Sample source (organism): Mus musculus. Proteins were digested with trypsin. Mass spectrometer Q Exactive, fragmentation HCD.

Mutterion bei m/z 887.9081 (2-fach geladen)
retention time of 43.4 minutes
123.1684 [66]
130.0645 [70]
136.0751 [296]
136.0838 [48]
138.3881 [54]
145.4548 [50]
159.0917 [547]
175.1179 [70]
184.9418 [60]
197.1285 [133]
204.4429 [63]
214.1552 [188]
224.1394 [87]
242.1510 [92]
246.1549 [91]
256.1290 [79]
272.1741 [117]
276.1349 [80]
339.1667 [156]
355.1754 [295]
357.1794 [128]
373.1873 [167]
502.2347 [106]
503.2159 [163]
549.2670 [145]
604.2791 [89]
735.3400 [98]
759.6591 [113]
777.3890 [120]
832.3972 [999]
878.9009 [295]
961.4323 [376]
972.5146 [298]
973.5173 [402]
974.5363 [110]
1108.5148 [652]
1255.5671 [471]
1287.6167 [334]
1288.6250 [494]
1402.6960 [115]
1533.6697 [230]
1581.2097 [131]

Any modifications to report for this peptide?
The answer is no.

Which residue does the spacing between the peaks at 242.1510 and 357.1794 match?
The difference is 115.0284, which corresponds to aspartate (D), residue mass 115.0269.

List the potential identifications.
QLDYFFEPASAMEAR
Certainty: 0.99

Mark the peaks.
m/z 175.1179: y1
m/z 246.1549: y2
m/z 735.3400: y7
m/z 832.3972: y8
m/z 961.4323: y9
m/z 1108.5148: y10
m/z 1255.5671: y11
m/z 1533.6697: y13
m/z 242.1510: b2
m/z 357.1794: b3
m/z 224.1394: b2-H2O
m/z 339.1667: b3-H2O
m/z 502.2347: b4-H2O
m/z 503.2159: b4-NH3
m/z 214.1552: a2
m/z 878.9009: p-H2O++
m/z 256.1290: PAS internal
m/z 136.0751: imm Y

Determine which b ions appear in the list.
b2 and b3.

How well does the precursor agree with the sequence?
Computed m/z 887.9089, giving -0.9 ppm error.

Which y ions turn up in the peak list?
y1, y2, y7, y8, y9, y10, y11 and y13.